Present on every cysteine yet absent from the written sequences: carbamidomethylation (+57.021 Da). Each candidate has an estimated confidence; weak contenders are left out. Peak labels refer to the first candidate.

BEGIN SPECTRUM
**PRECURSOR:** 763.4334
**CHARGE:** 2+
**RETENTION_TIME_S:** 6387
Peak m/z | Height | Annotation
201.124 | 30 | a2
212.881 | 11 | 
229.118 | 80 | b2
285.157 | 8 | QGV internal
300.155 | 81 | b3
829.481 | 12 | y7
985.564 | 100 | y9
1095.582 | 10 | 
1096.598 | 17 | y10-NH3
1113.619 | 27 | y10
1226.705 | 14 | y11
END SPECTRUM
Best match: DLALQGVDVVLVER [0.90]
PTMs: none
Calculated mass: 1524.8512 Da
Error: +0.7 ppm
Explained intensity: 95%
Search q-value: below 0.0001
Stretches of unproven order: D1-L2, G6-V7, D8-R14

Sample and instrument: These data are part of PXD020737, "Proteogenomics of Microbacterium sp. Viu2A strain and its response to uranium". Sample source (organism): Microbacterium sp. The sample: strain: Viu2A. Protease for the digest: trypsin. MS/MS acquired on Q Exactive HF.